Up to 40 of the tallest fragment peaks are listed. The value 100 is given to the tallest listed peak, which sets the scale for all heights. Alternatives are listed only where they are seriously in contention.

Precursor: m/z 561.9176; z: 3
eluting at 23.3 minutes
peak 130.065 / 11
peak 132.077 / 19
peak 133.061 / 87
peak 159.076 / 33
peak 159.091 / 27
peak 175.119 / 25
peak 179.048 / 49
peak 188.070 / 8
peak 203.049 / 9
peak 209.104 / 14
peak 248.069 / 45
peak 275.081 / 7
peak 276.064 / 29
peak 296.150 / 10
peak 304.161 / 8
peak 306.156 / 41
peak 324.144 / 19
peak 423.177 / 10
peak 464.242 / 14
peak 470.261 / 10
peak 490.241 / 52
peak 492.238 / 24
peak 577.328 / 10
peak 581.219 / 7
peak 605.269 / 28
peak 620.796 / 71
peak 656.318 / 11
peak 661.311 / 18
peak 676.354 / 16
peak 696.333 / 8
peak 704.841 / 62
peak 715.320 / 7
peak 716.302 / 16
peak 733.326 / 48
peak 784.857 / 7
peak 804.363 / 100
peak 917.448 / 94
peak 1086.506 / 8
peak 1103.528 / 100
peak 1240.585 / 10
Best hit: N(+0.98)C(+57.02)PAHWLAQDWER (prob. 98%)
Modifications: deamidation on N1 and carbamidomethylation on C2; Molecular formula: C74H102N22O22S; Calculated monoisotopic mass: 1682.7260 Da; Precursor mass error: +3.0 ppm; Share of listed intensity explained: 76%; Bond coverage: 12 of 12; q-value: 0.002; From protein: ADAMTS-like protein 2 (Adamtsl2, Q7TSK7); Location: 799-811; Organism: Mus musculus; Observed mass: 1682.731 Da
Fragment assignments:
| m/z | ion |
|---|---|
| 159.091 | imm(W) |
| 175.119 | y1 |
| 209.104 | int. AH |
| 248.069 | a2 |
| 276.064 | b2 |
| 296.150 | int. HW-28 |
| 304.161 | y2 |
| 306.156 | int. PAH |
| 324.144 | int. HW |
| 490.241 | y3 |
| 492.238 | int. PAHW |
| 581.219 | b5 |
| 605.269 | y4 |
| 620.796 | y9^2 |
| 656.318 | y10^2 |
| 676.354 | int. PAHWLA |
| 696.333 | y11-17^2 |
| 704.841 | y11^2 |
| 715.320 | y5-18 |
| 716.302 | y5-17 |
| 733.326 | y5 |
| 784.857 | y12^2 |
| 804.363 | y6 |
| 917.448 | y7 |
| 1086.506 | y8-17 |
| 1103.528 | y8 |
| 1240.585 | y9 |

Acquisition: organism=Mus musculus. Experimental condition: strain: HEK293T (expression host); material: purified recombinant ADAMTSL2-Myc-6xHis protein. Protease for the digest: trypsin. The mass spectrometer used was Q Exactive, with HCD as the fragmentation method.